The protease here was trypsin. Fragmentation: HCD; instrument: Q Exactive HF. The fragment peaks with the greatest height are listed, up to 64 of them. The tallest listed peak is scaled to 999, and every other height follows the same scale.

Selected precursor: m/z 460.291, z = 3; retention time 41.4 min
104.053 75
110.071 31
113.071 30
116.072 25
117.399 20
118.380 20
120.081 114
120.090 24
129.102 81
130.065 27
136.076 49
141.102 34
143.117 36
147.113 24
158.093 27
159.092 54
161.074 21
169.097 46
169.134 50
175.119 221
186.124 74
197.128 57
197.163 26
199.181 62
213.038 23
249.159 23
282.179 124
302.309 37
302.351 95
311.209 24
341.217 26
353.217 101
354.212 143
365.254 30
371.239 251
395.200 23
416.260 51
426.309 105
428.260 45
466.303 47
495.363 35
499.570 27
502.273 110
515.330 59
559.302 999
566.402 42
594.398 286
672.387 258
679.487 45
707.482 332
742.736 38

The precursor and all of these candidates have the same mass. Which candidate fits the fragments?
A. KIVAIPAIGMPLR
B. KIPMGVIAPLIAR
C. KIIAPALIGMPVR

Pick C, KIIAPALIGMPVR. Compare the matched b and y ions: 1 for A, 1 for B and 8 for C.

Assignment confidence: 0.99
Peak identities: 559.302 [y5], 707.482 [b7], 594.398 [b6], 672.387 [y6], 371.239 [y3], 175.119 [y1], 354.212 [y3-NH3], 282.179 [internal-IAP], 426.309 [b4], 353.217 [internal-IAPA], 104.053 [immonium M], 186.124 [y3^2], 197.128 [internal-PV], 169.134 [b3-H2O^2], 169.097 [internal-AP], 679.487 [a7], 566.402 [a6], 141.102 [internal-AP-CO], 158.093 [y1-NH3]